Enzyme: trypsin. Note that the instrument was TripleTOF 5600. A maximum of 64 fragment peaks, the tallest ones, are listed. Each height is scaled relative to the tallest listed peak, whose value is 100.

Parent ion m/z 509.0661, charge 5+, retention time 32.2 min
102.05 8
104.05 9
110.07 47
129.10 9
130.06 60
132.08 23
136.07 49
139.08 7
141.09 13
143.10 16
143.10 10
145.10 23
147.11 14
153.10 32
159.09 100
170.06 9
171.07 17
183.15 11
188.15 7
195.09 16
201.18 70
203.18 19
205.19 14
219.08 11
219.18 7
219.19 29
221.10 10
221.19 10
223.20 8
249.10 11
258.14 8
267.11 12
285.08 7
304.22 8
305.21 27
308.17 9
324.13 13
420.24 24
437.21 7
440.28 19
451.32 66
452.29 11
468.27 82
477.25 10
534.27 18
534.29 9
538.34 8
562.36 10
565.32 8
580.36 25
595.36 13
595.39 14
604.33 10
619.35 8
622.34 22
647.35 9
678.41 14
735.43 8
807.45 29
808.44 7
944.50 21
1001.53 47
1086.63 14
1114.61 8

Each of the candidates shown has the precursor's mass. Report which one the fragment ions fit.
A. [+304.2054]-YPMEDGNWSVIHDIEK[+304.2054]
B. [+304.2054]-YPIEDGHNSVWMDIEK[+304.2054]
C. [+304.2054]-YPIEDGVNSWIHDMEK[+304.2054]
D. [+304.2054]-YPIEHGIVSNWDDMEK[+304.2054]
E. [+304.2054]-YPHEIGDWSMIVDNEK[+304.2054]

Option D. Series b and y, matched ions: 4 for A, 6 for B, 6 for C, 9 for D and 6 for E.

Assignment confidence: firm
Ion assignments:
ion	m/z
immonium M	104.05
immonium H	110.07
immonium Y	136.07
immonium W	159.09
int(HG)	195.09
int(EH-H2O)	249.10
int(EH)	267.11
int(EHG)	324.13
int(IEHG)	437.21
a1	440.28
y1	451.32
b1	468.27
int(PIEHG)	534.27
b2	565.32
y2	580.36
int(PIEHGI)	647.35
b3	678.41
b4	807.45
b5	944.50
b6	1001.53
b7	1114.61